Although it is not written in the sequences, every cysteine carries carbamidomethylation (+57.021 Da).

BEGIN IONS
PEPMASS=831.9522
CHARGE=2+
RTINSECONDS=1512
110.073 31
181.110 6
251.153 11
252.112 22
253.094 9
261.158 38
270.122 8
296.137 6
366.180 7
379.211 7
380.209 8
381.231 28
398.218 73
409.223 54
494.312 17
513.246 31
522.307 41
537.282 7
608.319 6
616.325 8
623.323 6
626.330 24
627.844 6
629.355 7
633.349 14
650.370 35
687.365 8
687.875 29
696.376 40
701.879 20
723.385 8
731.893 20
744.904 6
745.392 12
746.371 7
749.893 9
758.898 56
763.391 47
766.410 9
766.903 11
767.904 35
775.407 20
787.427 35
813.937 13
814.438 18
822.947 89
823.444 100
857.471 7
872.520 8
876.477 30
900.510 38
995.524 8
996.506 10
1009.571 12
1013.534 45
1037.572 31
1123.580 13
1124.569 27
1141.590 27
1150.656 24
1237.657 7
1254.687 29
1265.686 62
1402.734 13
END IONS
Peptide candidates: {"ISAHLQHLHLDHNK": "secure, 99%"}
Mods: none
Molecular formula: C73H115N25O20
Error: +8.9 ppm
Share of listed intensity explained: 89%
Neutral mass: 1661.890 Da
Labelled peaks: 110.073 [immonium H] | 251.153 [internal HL] | 252.112 [internal HN] | 253.094 [internal DH] | 261.158 [y2] | 296.137 [internal SAH] | 366.180 [internal HLD] | 379.211 [internal HLQ] | 380.209 [y3-H2O] | 381.231 [a4] | 398.218 [y3] | 409.223 [b4] | 494.312 [a5] | 513.246 [y4] | 522.307 [b5] | 608.319 [y5-H2O] | 626.330 [y5] | 627.844 [y10 2+] | 633.349 [b11 2+] | 650.370 [b6] | 687.365 [y11-H2O 2+] | 696.376 [y11 2+] | 701.879 [b12 2+] | 723.385 [y12-NH3 2+] | 731.893 [y12 2+] | 746.371 [y6-NH3] | 749.893 [b13-H2O 2+] | 758.898 [b13 2+] | 763.391 [y6] | 766.410 [y13-H2O 2+] | 766.903 [y13-NH3 2+] | 775.407 [y13 2+] | 787.427 [b7] | 822.947 [precursor-H2O 2+] | 823.444 [precursor-NH3 2+] | 872.520 [a8] | 876.477 [y7] | 900.510 [b8] | 995.524 [y8-H2O] | 996.506 [y8-NH3] | 1009.571 [a9] | 1013.534 [y8] | 1037.572 [b9] | 1123.580 [y9-H2O] | 1124.569 [y9-NH3] | 1141.590 [y9] | 1150.656 [b10] | 1237.657 [y10-NH3] | 1254.687 [y10] | 1265.686 [b11] | 1402.734 [b12]

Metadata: Sample species: Homo sapiens. Digestion enzyme: trypsin. How were the ions fragmented? By HCD.